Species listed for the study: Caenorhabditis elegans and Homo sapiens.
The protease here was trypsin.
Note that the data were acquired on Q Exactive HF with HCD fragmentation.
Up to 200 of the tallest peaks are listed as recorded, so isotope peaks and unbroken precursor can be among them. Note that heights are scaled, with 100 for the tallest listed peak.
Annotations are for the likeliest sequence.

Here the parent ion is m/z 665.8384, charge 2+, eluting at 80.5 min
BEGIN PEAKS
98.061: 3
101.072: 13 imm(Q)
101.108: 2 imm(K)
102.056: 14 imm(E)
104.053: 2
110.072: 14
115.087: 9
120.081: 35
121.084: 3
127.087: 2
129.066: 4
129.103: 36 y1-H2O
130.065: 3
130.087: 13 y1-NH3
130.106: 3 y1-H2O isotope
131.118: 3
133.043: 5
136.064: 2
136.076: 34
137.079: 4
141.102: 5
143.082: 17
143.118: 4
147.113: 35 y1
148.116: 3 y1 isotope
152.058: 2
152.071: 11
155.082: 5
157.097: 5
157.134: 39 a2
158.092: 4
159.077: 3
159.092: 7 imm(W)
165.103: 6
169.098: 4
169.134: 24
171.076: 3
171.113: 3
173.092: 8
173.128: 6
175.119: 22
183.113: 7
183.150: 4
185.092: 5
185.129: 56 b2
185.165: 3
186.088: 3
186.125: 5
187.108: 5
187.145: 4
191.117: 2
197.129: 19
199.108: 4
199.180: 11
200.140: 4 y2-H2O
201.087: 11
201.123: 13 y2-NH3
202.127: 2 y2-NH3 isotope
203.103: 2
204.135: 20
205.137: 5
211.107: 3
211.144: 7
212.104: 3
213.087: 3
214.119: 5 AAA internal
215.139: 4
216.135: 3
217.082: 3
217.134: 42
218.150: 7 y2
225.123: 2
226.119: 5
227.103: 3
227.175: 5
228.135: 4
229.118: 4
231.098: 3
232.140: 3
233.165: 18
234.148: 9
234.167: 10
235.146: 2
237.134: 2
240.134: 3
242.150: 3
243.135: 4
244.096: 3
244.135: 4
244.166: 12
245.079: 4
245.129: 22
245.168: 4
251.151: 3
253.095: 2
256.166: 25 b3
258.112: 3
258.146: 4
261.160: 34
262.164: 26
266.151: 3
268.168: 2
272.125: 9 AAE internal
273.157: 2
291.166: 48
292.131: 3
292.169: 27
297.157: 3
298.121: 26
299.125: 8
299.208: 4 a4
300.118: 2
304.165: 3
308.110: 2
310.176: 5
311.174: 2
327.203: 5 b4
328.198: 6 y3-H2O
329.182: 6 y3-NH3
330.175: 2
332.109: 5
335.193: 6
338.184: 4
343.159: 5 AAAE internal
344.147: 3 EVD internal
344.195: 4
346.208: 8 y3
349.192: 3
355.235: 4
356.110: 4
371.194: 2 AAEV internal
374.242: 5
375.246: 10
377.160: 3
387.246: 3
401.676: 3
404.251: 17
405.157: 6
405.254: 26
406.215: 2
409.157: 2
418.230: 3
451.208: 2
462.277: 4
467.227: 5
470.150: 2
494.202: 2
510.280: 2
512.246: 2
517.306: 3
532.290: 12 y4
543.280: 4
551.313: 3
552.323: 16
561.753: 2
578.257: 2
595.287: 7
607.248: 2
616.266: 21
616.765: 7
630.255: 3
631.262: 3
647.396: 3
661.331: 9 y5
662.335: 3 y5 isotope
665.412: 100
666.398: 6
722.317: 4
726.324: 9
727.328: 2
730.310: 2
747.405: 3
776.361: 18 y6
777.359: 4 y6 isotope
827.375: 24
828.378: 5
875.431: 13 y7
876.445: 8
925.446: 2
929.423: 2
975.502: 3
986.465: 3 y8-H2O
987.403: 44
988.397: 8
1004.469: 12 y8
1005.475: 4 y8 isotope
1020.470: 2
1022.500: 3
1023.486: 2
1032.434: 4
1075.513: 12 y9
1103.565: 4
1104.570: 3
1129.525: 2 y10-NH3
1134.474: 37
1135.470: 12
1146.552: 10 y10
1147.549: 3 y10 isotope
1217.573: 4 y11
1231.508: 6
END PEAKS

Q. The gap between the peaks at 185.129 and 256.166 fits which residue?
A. That is a gap of 71.037, so it matches alanine (A) (residue mass 71.037).

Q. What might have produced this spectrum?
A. LAAAEVDEWQAK [0.99]
Probable co-eluting peptide: VPFC[Carbamidomethyl]TMQYER, 2+, precursor 665.80. Ions: y1 175.119, b2 197.129, b3 344.195, y3 467.227, y4 595.287, y5 726.324, y6 827.375, y7 987.403, y8 1134.474